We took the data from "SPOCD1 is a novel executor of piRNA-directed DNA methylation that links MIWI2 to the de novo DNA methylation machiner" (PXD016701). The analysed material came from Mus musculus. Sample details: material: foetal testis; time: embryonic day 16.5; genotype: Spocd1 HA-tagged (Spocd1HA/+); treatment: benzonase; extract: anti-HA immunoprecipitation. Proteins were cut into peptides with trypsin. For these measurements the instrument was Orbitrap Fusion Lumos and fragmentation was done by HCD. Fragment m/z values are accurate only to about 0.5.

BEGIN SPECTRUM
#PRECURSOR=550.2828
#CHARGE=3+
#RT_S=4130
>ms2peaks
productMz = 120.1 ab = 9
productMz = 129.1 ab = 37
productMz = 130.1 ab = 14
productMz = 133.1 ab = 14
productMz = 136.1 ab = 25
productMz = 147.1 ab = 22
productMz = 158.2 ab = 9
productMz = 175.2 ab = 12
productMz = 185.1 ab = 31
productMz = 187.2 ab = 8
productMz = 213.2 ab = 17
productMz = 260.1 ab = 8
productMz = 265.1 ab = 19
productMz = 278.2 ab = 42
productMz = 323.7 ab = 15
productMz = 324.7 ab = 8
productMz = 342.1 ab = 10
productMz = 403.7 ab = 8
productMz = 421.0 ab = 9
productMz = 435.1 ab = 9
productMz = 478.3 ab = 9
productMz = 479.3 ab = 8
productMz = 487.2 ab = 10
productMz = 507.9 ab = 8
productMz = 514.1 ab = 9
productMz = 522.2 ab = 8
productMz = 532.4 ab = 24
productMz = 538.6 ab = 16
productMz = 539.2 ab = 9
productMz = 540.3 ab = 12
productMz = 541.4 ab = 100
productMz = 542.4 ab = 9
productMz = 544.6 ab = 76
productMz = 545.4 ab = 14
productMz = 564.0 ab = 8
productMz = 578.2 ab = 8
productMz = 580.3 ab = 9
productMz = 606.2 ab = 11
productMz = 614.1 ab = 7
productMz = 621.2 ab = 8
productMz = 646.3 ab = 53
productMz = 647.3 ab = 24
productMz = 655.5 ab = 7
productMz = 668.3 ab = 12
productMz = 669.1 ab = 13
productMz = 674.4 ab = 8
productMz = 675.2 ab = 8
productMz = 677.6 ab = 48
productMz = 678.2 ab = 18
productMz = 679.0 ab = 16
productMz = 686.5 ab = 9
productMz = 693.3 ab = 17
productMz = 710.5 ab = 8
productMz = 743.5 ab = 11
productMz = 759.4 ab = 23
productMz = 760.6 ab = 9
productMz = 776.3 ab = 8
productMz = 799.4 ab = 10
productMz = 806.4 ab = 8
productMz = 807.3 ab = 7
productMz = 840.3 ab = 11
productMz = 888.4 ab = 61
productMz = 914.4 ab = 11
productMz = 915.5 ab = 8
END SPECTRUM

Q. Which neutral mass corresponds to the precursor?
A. Taking the proton mass 1.00728 off the m/z and then multiplying by 3 gives 1647.827 Da.

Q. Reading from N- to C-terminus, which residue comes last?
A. K, lysine.

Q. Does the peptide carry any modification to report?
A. Nope.

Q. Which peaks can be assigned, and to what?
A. [(147.1, "y1 +K"), (278.2, "y2 +M"), (540.3, "y4 +FD"), (668.3, "y5 +K"), (646.3, "y11++"), (507.9, "y13+++ +TE"), (435.1, "b8++"), (686.5, "b12++"), (129.1, "y1-H2O"), (260.1, "y2-H2O"), (522.2, "y4-H2O"), (342.1, "b3-NH3"), (478.3, "b4-H2O"), (580.3, "b5-NH3"), (693.3, "b6-NH3"), (677.6, "b12-H2O++"), (544.6, "precursor-H2O+++"), (120.1, "immonium F")]

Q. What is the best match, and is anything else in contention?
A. QTEHTLTGLKFDMK (0.99)

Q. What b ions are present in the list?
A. b8 and b12.

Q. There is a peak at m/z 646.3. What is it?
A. The ion y11++ accounts for m/z 646.3: the last 11 residues (HTLTGLKFDMK), charge 2+.

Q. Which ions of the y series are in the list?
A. y1, y2, y4, y5, y11 and y13.

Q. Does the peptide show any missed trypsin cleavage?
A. Yes: after K10 (1 in all).